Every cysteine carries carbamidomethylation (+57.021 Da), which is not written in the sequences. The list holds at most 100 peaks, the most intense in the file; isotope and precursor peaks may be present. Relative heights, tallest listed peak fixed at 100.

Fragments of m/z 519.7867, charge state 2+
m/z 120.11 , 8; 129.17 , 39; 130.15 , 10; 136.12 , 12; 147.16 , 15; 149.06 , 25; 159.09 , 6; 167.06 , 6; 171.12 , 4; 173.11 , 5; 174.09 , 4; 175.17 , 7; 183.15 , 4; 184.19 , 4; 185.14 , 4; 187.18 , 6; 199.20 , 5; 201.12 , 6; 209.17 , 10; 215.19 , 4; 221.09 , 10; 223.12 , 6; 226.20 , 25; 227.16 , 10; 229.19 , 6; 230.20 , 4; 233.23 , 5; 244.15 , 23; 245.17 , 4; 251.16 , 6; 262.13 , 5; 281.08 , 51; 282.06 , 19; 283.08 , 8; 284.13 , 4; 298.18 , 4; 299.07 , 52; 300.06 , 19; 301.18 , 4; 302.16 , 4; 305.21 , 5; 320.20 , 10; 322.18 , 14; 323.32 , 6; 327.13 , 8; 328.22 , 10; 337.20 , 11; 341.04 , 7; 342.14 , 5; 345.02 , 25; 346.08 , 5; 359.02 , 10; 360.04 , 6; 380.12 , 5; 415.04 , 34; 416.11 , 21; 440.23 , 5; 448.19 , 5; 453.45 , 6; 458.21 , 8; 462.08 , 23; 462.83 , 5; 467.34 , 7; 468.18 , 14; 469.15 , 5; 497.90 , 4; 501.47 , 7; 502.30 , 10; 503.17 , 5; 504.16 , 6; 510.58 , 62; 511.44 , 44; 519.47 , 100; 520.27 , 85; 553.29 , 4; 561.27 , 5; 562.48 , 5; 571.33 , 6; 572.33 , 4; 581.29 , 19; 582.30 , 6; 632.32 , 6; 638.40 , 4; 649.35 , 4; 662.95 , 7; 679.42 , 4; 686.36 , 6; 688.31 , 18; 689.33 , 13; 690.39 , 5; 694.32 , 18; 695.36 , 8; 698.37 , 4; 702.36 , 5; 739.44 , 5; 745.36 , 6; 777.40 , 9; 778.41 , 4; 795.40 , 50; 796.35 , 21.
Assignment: DKTIIMW[+3.9949]K
Match confidence: 0.90
Alternatives: n/a
Monoisotopic mass: 1037.5580 Da; Mass error: +0.9 ppm; Source protein: Small ribosomal subunit protein RACK1 (Rack1, P68040); Protein's organism: Mus musculus; Precursor neutral mass: 1037.559 Da
Fragment assignments: 129.17 y1-H2O, 147.16 y1, 244.15 b2, 327.13 b3-H2O, 337.20 y2, 345.02 b3, 440.23 b4-H2O, 458.21 b4, 468.18 y3, 469.15 y3 13C, 510.58 precursor-H2O^2, 553.29 b5-H2O, 571.33 b5, 581.29 y4, 582.30 y4 13C, 694.32 y5, 695.36 y5 13C, 702.36 b6, 777.40 y6-H2O, 795.40 y6, 796.35 y6 13C

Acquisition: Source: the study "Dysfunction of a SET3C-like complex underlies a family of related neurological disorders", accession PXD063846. Organism of origin: Mus musculus. Immunoprecipitation of tagged baits from transfected human 293 cells; in-gel or FASP trypsin digestion; nanoLC on 50 cm EASY-Spray C18 column, 190 min gradient; Orbitrap Fusion Lumos DDA or Orbitrap Exploris 480 DIA; MaxQuant. Digestion of the proteins employed trypsin. Fragmentation type: HCD. Fragment masses are of low resolution, good to about 0.5 m/z.